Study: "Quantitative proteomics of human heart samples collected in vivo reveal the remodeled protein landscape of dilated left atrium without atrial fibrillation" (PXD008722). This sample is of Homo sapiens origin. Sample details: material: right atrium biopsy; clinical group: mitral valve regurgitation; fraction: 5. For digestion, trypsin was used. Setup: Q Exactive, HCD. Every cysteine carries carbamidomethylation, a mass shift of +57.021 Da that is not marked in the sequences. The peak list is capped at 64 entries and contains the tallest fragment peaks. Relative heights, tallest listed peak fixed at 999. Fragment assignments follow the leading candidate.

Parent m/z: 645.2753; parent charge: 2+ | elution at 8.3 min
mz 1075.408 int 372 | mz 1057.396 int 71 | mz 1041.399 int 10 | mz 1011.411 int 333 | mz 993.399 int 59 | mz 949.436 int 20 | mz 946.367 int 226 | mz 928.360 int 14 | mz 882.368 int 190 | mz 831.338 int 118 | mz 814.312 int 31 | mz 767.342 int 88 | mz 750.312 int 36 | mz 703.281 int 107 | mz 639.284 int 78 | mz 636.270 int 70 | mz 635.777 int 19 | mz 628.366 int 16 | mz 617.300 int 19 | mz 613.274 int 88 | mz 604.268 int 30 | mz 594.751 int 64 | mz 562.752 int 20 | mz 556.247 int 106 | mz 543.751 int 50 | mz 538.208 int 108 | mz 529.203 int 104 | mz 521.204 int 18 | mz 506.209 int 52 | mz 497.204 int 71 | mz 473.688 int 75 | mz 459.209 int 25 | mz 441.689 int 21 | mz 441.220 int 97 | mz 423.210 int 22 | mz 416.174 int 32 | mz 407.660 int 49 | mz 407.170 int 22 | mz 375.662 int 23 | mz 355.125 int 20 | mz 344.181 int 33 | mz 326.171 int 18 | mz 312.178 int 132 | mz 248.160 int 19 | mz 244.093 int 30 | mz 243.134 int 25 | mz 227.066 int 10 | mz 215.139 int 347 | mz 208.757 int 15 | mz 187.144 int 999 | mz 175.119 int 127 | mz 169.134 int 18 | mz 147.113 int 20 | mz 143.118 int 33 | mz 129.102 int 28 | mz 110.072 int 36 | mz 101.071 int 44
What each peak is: 187.144 (a2), 1075.408 (y8), 215.139 (b2), 1011.411 (y8-CH4SO), 946.367 (y7), 882.368 (y7-CH4SO), 312.178 (y2), 175.119 (y1), 831.338 (y6), 538.208 (y8^2), 703.281 (y5), 556.247 (y4), 529.203 (y8-H2O^2), 441.220 (y3), 613.274 (p-CH4SO^2), 767.342 (y6-CH4SO), 639.284 (y5-CH4SO), 473.688 (y7^2), 1057.396 (y8-H2O), 636.270 (p-H2O^2), 594.751 (y9^2), 506.209 (y8-CH4SO^2), 407.660 (y6-NH3^2), 101.071 (imm(Q)), 110.072 (imm(H)), 344.181 (b3), 416.174 (y6^2), 814.312 (y6-NH3), 244.093 (internal-DQ), 243.134 (internal-LE), 459.209 (b4), 407.170 (y6-H2O^2), 423.210 (y3-H2O), 441.689 (y7-CH4SO^2), 562.752 (y9-CH4SO^2), 326.171 (b3-H2O), 928.360 (y7-H2O)
Likeliest peptide: TLEDQM[Oxidation]N[Deamidated]EHR
Est. probability: 0.99
Chemical formula: C50H80N16O22S; Monoisotopic mass: 1288.5354 Da; Precursor error: +0.5 ppm; Intensity explained: 89%; Bonds covered: 9 of 9; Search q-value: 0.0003; Protein's organism: Homo sapiens; Measured neutral mass: 1288.536 Da